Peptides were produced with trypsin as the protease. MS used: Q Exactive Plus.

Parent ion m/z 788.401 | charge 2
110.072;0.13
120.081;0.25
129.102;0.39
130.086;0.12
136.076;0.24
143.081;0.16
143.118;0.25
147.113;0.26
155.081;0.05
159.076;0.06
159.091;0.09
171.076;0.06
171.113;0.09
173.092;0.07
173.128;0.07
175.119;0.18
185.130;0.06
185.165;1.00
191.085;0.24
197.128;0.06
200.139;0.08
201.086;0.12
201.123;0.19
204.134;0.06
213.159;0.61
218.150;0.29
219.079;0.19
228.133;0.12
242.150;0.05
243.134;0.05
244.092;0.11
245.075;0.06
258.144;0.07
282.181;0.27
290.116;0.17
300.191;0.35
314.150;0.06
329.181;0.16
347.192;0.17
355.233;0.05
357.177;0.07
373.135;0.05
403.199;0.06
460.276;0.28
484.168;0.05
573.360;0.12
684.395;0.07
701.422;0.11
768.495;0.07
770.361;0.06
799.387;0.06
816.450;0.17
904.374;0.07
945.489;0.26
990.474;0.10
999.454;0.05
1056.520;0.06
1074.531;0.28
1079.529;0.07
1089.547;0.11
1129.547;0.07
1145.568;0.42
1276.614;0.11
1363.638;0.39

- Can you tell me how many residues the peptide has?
  It has 14 residues.

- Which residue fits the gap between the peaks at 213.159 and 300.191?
  The observed gap, 87.032, agrees with the residue mass of serine (S), 87.032.

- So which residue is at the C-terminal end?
  Lysine [K].

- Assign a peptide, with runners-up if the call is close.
  1. VLSMAEEDQILEAK: secure, 99%

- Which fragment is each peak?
  a2 = 185.165, b2 = 213.159, y10 = 1145.568, y12 = 1363.638, y1-H2O = 129.102, b3 = 300.191, y2 = 218.150, y4 = 460.276, y9 = 1074.531, b3-H2O = 282.181, y1 = 147.113, y8 = 945.489, int(SM-CO) = 191.085, y2-NH3 = 201.123, int(SM) = 219.079, int(SMA) = 290.116, y3 = 347.192, y7 = 816.450, y3-H2O = 329.181, y5 = 573.360, int(AE) = 201.086, y1-NH3 = 130.086, int(DQ) = 244.092, y11 = 1276.614, y6 = 701.422, y2-H2O = 200.139, int(DQI) = 357.177, int(AE-CO) = 173.092, y6-NH3 = 684.395, y9-H2O = 1056.520, int(ED) = 245.075, int(LSMA) = 403.199, int(LE) = 243.134, int(QIL) = 355.233, int(EDQ) = 373.135, int(QI) = 242.150

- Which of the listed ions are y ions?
  y1, y2, y3, y4, y5, y6, y7, y8, y9, y10, y11 and y12.